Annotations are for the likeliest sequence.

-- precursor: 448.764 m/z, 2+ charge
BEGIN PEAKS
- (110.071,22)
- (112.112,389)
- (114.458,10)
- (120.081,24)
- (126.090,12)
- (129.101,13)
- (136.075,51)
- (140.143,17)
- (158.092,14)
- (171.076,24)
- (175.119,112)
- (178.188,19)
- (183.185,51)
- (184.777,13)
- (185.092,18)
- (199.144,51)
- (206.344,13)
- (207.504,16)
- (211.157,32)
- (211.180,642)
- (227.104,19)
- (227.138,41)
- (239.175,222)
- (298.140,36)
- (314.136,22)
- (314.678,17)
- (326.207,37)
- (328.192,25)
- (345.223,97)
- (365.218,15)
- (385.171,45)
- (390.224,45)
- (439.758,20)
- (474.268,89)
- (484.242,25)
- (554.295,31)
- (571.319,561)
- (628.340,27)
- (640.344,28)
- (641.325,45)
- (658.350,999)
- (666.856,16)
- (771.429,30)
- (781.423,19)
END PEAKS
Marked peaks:
175.12 y1 +R
571.32 y5
628.34 y6 +G
326.21 b3 +[Acetyl]-LIG
158.09 y1-NH3
554.30 y5-NH3
439.76 precursor-H2O 2+
Peptide call: [Acetyl]-LIGTPTPR, low; or [Acetyl]-LIGPTTPR, very low
Observed mass: 895.513 Da

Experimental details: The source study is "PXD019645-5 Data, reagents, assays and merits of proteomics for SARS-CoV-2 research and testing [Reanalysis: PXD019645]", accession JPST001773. Protease for the digest: trypsin. Spectra from Orbitrap Fusion Lumos.